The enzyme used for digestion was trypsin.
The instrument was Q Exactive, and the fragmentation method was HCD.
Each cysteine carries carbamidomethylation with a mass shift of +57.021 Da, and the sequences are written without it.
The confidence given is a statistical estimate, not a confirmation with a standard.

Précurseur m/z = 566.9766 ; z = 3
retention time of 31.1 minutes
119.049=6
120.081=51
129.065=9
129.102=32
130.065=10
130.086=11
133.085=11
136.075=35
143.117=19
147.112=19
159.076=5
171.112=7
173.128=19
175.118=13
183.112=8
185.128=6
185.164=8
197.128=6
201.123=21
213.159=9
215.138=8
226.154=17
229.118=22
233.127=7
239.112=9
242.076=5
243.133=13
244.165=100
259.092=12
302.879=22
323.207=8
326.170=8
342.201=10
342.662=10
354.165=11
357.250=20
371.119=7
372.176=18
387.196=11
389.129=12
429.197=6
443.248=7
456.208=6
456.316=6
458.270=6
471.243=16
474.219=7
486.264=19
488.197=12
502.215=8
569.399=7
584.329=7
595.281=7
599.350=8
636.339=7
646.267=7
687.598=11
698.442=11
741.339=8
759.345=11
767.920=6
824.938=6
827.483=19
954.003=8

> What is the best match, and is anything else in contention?
VEGSDITGIEEIVIPK, 0.99

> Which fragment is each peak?
244.165 = y2+; 129.102 = y1-H2O+; 229.118 = b2+; 201.123 = a2+; 357.250 = y3+; 827.483 = y7+; 147.112 = y1+; 372.176 = IEE internal; 226.154 = y2-H2O+; 471.243 = EEIV internal; 488.197 = b5+; 389.129 = EGSD internal; 759.345 = b8+; 130.086 = y1-NH3+; 354.165 = IEE-H2O internal; 698.442 = y6+; 342.201 = EIV internal; 741.339 = b8-H2O+; 569.399 = y5+; 429.197 = GIEE internal; 456.316 = y4+

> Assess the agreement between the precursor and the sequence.
Error in ppm: -0.4 (calculated m/z 566.9769).

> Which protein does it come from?
Small ribosomal subunit protein mS39 (Ptcd3, Q14C51), residues 47 to 62.

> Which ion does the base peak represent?
The peak at m/z 244.165 is assigned to y2+, which represents the last 2 residues (PK), charge 1+.

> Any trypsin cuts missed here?
No missed sites.